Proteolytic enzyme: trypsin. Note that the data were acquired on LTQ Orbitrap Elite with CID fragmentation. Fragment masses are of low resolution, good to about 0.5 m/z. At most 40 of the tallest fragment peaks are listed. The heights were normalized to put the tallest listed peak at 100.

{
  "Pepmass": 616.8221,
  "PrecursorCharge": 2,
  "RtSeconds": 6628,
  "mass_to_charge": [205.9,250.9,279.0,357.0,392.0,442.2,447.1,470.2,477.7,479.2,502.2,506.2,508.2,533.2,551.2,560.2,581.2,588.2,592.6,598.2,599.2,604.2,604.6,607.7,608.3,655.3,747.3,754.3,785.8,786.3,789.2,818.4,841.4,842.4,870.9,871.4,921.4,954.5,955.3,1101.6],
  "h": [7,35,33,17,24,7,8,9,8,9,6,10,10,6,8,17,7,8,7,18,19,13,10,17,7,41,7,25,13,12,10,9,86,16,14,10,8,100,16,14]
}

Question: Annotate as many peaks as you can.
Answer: 508.2 = y4, 655.3 = y5 +F, 754.3 = y6 +V, 841.4 = y7 +S, 954.5 = y8 +L, 477.7 = y8^2+, 1101.6 = y9 +F, 551.2 = y9^2+, 279.0 = b2 +MF, 392.0 = b3 +L, 479.2 = b4 +S, 560.2 = b5-H2O, 921.4 = b8-H2O, 250.9 = a2, 607.7 = p-H2O^2+, 842.4 = y7 isotope

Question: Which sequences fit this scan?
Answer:
#1 MFLSVFDVFK [99%]

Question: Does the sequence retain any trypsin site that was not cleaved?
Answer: The peptide contains none.

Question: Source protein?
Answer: L-serine dehydratase (A4A59_30275, A0A154IB52, Rhizobium leguminosarum), residues 1 to 10; number of other genes with the same peptide: 17.